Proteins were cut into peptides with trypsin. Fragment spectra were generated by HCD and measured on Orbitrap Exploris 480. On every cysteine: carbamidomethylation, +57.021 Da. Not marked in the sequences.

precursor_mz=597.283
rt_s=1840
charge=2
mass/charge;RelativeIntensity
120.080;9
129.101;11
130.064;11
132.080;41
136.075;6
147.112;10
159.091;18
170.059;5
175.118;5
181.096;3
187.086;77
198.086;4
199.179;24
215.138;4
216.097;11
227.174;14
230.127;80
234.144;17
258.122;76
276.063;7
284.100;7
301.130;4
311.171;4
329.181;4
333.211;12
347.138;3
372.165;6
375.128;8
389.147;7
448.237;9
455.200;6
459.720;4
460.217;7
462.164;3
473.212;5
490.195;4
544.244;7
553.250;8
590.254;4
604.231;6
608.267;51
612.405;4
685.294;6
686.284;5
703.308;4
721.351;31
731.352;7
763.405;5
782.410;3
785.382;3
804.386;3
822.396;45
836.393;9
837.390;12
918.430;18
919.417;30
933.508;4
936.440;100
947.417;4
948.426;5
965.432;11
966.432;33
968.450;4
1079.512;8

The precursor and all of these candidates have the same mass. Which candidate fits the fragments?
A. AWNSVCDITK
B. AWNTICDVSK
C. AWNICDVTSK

Option B. Totals of matched b and y ions: 5 for A, 11 for B and 6 for C.

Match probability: 99%
Annotated peaks: 129.101 -> y1-H2O+; 147.112 -> y1+; 159.091 -> imm(W); 198.086 -> int NT-H2O; 215.138 -> int TI; 216.097 -> int NT; 230.127 -> a2+; 234.144 -> y2+; 258.122 -> b2+; 276.063 -> int CD; 301.130 -> int WN; 311.171 -> int NTI-H2O; 329.181 -> int NTI; 333.211 -> y3+; 372.165 -> b3+; 375.128 -> int CDV; 389.147 -> int ICD; 448.237 -> y4+; 455.200 -> b4-H2O+; 459.720 -> y8-H2O++; 462.164 -> int CDVS; 473.212 -> b4+; 490.195 -> int TICD; 553.250 -> y9-NH3++; 590.254 -> y5-H2O+; 608.267 -> y5+; 721.351 -> y6+; 804.386 -> y7-H2O+; 822.396 -> y7+; 918.430 -> y8-H2O+; 919.417 -> y8-NH3+; 936.440 -> y8+